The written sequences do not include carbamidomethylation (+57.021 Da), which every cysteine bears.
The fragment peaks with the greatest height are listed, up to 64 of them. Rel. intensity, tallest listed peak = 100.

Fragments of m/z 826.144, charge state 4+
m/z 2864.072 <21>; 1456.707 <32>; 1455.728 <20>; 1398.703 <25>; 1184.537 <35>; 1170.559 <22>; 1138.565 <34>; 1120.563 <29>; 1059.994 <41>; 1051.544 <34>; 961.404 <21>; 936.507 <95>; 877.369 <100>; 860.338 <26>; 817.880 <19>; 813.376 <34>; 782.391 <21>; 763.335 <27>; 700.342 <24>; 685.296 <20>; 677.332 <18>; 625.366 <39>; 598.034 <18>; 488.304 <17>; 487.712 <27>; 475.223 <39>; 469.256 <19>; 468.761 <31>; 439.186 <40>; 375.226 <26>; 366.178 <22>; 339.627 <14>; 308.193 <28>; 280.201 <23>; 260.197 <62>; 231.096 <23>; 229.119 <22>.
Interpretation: TEKGEM[Oxidation]ANPPIPVYDTSGPYSDPDVHIDLK
Certainty: very likely
Formula: C145H221N35O51S
Theoretical neutral mass: 3300.5496 Da
Bonds covered: 13 of 29
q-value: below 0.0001
Organism: Cupriavidus metallidurans
Neutral mass: 3300.547 Da
Interpreted peaks: 229.119 is internal ID, 231.096 is b2, 260.197 is y2, 366.178 is internal HID, 375.226 is y3, 439.186 is b8++, 468.761 is y8++, 487.712 is b9++, 488.304 is y4, 625.366 is y5, 763.335 is b7, 813.376 is b8-CH4SO, 860.338 is b8-NH3, 877.369 is b8, 936.507 is y8, 1051.544 is y9, 1120.563 is y10-H2O, 1138.565 is y10, 1398.703 is y12, 1455.728 is y13

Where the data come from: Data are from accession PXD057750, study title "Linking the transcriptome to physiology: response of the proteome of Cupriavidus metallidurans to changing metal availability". The sample derives from Cupriavidus metallidurans CH34. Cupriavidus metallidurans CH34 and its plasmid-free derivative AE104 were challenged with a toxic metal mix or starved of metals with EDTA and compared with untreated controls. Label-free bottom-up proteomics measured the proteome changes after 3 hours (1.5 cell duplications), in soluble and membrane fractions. Ultrasonication, ultracentrifugation into soluble and membrane fractions, SP3 digestion with trypsin/Lys-C, C18 cleanup; 180 min nanoLC gradient, Orbitrap Exploris 480 with FAIMS, label-free. Sample details: medium: Tris-buffered mineral salt medium with sodium gluconate. enzyme=trypsin. Spectra from Orbitrap Exploris 480, fragmentation method HCD.